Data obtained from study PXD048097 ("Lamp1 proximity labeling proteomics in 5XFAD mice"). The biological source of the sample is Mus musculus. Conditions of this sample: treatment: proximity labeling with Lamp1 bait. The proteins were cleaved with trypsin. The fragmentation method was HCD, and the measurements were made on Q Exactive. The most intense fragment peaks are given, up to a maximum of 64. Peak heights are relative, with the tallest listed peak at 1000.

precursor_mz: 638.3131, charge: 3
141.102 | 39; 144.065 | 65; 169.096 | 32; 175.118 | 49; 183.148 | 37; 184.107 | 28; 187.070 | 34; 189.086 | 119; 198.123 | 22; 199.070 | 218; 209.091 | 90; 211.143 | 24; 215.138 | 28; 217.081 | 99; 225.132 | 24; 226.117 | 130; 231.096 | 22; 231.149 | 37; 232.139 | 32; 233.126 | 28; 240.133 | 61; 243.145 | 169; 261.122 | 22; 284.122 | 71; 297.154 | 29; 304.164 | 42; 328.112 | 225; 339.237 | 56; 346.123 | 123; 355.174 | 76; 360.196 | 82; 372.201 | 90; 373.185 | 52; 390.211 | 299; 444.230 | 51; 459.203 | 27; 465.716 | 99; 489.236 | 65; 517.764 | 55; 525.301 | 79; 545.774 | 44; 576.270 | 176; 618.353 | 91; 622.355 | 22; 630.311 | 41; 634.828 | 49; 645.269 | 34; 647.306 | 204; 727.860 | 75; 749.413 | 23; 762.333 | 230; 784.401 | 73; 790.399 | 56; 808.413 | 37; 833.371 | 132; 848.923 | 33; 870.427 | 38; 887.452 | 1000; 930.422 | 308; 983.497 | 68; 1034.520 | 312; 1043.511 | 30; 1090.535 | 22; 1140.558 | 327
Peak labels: {"y1": 175.118, "y2": 232.139, "y3": 360.196, "y4": 489.236, "y5": 576.270, "y6": 647.306, "y7": 762.333, "y8": 833.371, "y9": 930.422, "y9 2+": 465.716, "y10": 1043.511, "y11": 1140.558, "y12 2+": 634.828, "y14 2+": 727.860, "y15 2+": 784.401, "y16 2+": 848.923, "b2": 217.081, "b3": 346.123, "b4": 459.203, "b6": 645.269, "b9": 983.497, "b2-H2O": 199.070, "b3-H2O": 328.112, "a2": 189.086, "internal PA-CO": 141.102, "internal PA": 169.096, "internal PL-CO": 183.148, "internal GE": 187.070, "internal PL": 211.143, "internal TE": 231.096, "internal PAD": 284.122, "internal KPL": 339.237}
Plausible peptides:
1) DTELGEKPLPADASEQGR, probability 0.99
Mods: none; Theoretical neutral mass: 1911.9174 Da; Precursor mass error: +0.0 ppm; Explained intensity: 50%; Cleavages seen: 15 of 17; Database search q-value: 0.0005; From protein: Microtubule-associated protein 1A (Map1a, Q9QYR6); Position in protein: 551-568; Species: Mus musculus; Measured neutral mass: 1911.917 Da; Residues whose order the peaks leave open: D1-T2, G5-E6